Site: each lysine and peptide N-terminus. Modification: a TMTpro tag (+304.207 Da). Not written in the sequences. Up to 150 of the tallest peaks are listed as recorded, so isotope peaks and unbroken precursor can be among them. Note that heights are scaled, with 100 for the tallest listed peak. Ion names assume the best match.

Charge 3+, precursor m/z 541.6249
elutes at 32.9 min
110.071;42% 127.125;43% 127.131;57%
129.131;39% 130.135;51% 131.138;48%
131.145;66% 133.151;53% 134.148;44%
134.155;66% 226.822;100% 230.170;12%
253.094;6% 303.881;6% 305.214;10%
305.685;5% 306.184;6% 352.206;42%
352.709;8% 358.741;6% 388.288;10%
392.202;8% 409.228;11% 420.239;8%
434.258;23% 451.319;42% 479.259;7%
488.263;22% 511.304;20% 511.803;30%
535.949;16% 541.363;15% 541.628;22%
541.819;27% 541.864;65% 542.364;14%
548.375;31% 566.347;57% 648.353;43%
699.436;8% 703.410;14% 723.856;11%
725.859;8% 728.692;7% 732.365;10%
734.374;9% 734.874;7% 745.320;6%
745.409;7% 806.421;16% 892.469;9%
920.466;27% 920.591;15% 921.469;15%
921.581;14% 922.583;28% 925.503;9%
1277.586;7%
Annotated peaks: 110.071 immonium H, 127.125 tag reporter, 127.131 tag reporter, 129.131 tag reporter, 130.135 tag reporter, 131.138 tag reporter, 131.145 tag reporter, 133.151 tag reporter, 134.148 tag reporter, 134.155 tag reporter, 253.094 int HD, 305.214 whole tag, 352.206 y3^2+, 352.709 y3^2+ isotope, 409.228 y4^2+, 434.258 b1, 451.319 y1, 479.259 y6-H2O^2+, 488.263 y6^2+, 535.949 p-NH3^3+, 541.628 p^3+, 566.347 y2, 648.353 b3, 703.410 y3, 806.421 b5, 892.469 a6, 920.466 b6, 921.469 b6 isotope
Putative peptide: EVDTGNHDK
Probability: 99%
Elemental formula: C56[13C]14H113N15[15N]4O24
Precursor error: -1.7 ppm
Matched intensity: 64%
Protein match: Protein-export membrane protein SecF (secF, Q6MKZ3)
Location: 225-233
Organism: Bdellovibrio bacteriovorus
Stretches of unproven order: V2-D3, T4-G5

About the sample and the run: Species sampled: Bdellovibrio bacteriovorus HD100. The sample: strain: HD100 and K-12 MG1655; material: cell pellet; genotype: wild type; medium: Ca/HEPES buffer. The protease here was trypsin. Instrument: Orbitrap Fusion Lumos.